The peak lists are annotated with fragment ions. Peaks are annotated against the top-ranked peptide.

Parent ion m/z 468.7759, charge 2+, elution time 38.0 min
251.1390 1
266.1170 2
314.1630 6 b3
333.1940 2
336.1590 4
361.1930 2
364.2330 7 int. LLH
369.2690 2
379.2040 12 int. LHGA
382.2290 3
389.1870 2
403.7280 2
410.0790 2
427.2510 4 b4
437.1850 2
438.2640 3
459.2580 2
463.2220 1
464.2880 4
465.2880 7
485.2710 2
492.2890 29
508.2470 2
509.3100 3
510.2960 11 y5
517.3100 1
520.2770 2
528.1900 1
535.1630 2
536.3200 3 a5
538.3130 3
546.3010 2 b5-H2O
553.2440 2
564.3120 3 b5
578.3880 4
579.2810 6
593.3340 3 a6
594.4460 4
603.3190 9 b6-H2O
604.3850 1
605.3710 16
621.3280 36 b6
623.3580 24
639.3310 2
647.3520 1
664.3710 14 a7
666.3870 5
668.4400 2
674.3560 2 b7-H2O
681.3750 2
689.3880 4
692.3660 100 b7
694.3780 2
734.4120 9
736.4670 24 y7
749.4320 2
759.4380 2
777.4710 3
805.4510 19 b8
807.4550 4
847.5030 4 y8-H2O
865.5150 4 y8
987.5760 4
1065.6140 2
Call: AELLHGALL (high, 99%)
Mods: none; Formula: C43H73N11O12; Share of listed intensity explained: 59%; Organism: Homo sapiens; Stretches of unproven order: none

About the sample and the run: Organism(s): Homo sapiens. Recorded for this sample: material: pleural effusion cells; clinical group: epithelioid malignant pleural mesothelioma; extract: HLA class I peptides (W6/32 immunoprecipitation). The spectra come from peptides that were not subjected to protease digestion. Source instrument: Bruker Daltonics timsTOF series.